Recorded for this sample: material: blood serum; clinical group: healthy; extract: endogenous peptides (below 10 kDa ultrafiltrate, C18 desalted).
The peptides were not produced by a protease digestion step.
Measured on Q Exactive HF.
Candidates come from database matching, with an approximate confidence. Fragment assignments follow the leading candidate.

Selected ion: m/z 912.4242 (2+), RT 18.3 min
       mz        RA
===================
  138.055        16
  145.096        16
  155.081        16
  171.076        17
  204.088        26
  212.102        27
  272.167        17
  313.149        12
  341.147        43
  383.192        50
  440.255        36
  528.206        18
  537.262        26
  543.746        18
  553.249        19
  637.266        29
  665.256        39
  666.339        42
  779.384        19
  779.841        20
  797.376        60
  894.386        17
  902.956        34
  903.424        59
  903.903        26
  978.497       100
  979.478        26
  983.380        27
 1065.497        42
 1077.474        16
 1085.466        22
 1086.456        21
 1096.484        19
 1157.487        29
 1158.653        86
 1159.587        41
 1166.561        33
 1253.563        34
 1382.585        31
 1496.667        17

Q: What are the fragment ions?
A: 272.167 -> y_2 +PR | 440.255 -> y_4 +PA | 666.339 -> y_6 +PE | 978.497 -> y_9 +PNT | 1065.497 -> y_10 +S | 1166.561 -> y_11 +T | 1253.563 -> y_12 +S | 1382.585 -> y_13 +E | 1496.667 -> y_14 +N | 797.376 -> y_15(2+) +P | 903.424 -> parent-H2O(2+) | 903.903 -> parent-NH3(2+) | 313.149 -> internal TPN

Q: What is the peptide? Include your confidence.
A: ETPNESTSPNTPEPAPR, probability 99%

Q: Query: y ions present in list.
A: y2, y4, y6, y9, y10, y11, y12, y13, y14 and y15.

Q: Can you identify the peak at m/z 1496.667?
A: Ion y_14 is the peak at m/z 1496.667: the last 14 residues (NESTSPNTPEPAPR), charge 1+.

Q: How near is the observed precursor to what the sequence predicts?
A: From the calculated m/z, 912.4239, an error of +0.3 ppm follows.